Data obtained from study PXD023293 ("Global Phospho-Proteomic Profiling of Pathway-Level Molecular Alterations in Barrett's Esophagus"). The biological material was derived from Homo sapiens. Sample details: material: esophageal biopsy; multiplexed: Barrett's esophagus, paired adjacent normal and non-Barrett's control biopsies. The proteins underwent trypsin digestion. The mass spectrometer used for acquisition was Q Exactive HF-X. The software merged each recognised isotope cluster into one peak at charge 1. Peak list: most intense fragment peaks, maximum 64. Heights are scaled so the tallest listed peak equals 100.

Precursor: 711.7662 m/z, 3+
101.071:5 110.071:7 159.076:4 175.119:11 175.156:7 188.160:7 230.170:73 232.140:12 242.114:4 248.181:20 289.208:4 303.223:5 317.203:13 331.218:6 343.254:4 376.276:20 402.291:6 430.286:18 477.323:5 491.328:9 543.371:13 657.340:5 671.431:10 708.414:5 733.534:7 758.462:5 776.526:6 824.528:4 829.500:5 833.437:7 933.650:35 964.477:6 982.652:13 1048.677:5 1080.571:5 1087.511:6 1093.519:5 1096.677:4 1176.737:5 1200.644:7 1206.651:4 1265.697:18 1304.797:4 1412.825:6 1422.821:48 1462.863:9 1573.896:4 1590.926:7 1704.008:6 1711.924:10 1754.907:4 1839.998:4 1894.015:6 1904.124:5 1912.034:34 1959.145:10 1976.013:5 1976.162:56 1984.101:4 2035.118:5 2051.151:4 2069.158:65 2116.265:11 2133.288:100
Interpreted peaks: 376.276 -> y1 | 733.534 -> y2 | 933.650 -> y4 | 1048.677 -> y5 | 1176.737 -> y6 | 1304.797 -> y7 | 1462.863 -> y9 | 1590.926 -> y10 | 1704.008 -> y11 | 317.203 -> b1 | 430.286 -> b2 | 543.371 -> b3 | 671.431 -> b4 | 758.462 -> b5 | 829.500 -> b6 | 1200.644 -> b9 | 1573.896 -> y10-NH3 | 289.208 -> a1 | 402.291 -> a2 | 2133.288 -> precursor | 101.071 -> Imm-Q | 230.170 -> tag ion
Possible identities:
- [TMT6plex]-SIIQSAQQDSIK[TMT6plex]K[TMT6plex]	0.99
Formula: C85[13C]12H168N21[15N]3O28 | Theoretical neutral mass: 2132.2774 Da | Intensity explained: 44% | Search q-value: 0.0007 | Organism: Homo sapiens | Precursor neutral mass: 2132.277 Da | Residues the ladder does not order: S10-I11